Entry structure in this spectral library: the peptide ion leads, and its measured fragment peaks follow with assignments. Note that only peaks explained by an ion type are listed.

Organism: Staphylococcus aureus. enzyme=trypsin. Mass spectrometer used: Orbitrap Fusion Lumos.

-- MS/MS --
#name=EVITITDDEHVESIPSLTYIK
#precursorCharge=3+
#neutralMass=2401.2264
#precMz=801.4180
    m/z 136.076 abundance 22.58 ann Y immonium
    m/z 187.144 abundance 20.15 ann int. IT-28
    m/z 201.123 abundance 64.40 ann a2
    m/z 215.139 abundance 25.78 ann int. IT
    m/z 229.118 abundance 55.37 ann b2
    m/z 260.197 abundance 18.23 ann y2
    m/z 330.167 abundance 23.69 ann int. ITD
    m/z 423.258 abundance 29.08 ann y3
    m/z 425.242 abundance 14.83 ann b4-18
    m/z 524.311 abundance 22.49 ann y4
    m/z 639.366 abundance 17.44 ann b6-18
    m/z 821.479 abundance 100.00 ann y7
    m/z 980.485 abundance 23.77 ann y17(2+)
    m/z 1021.580 abundance 27.32 ann y9
    m/z 1150.643 abundance 53.91 ann y10
    m/z 1249.724 abundance 33.11 ann y11
    m/z 1846.904 abundance 87.99 ann y16
ID confidence: high, 99%

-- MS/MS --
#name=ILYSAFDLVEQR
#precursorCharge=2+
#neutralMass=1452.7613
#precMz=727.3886
    m/z 136.076 abundance 16.54 ann Y immonium
    m/z 175.119 abundance 6.46 ann y1
    m/z 199.182 abundance 30.88 ann a2
    m/z 227.176 abundance 20.15 ann b2
    m/z 303.179 abundance 11.21 ann y2
    m/z 432.219 abundance 7.63 ann y3
    m/z 531.287 abundance 10.54 ann y4
    m/z 644.376 abundance 27.15 ann y5
    m/z 759.408 abundance 24.35 ann y6
    m/z 906.469 abundance 37.77 ann y7
    m/z 977.507 abundance 40.84 ann y8
    m/z 1064.540 abundance 51.42 ann y9
    m/z 1227.607 abundance 100.00 ann y10
ID confidence: high, 99%